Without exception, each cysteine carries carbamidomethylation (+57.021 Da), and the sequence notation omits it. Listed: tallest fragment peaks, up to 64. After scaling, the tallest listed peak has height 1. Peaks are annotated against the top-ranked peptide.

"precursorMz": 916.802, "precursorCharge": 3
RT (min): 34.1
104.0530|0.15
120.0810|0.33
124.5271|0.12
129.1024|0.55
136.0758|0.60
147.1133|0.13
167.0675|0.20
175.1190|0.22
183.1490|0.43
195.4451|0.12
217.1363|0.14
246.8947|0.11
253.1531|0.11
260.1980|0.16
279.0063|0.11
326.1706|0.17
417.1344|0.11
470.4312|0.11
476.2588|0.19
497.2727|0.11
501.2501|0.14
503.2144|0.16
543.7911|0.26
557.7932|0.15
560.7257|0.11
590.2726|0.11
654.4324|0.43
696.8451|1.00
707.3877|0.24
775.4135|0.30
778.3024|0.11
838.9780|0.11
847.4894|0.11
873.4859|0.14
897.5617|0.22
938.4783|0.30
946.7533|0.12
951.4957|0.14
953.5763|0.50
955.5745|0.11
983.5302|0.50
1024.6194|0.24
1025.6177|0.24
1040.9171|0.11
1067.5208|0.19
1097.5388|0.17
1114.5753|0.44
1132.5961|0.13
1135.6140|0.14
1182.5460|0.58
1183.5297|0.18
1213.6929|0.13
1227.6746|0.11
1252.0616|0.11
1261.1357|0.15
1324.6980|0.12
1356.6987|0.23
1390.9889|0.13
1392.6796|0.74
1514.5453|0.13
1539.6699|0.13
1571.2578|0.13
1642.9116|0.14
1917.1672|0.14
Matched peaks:
- 147.1133: y1
- 260.1980: y2
- 775.4135: y6
- 938.4783: y7
- 1067.5208: y8
- 1182.5460: y9
- 1392.6796: y11
- 696.8451: y11++
- 707.3877: b6
- 983.5302: b8
- 1114.5753: b9
- 557.7932: b9++
- 1356.6987: b11
- 129.1024: y1-H2O
- 1097.5388: b9-NH3
- 326.1706: int. PID
- 104.0530: M immonium
- 136.0758: Y immonium
Putative IDs:
  (+43.01)-KHGLEVIYMIEPIDEYCVQQLK	98%
Molecular formula: C123H194N30O37S2; Share of listed intensity explained: 46%; Backbone bonds with an ion: 10 of 21; Protein's organism: Homo sapiens

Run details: This one is from Homo sapiens. Proteins were digested with trypsin. The fragmentation method was HCD.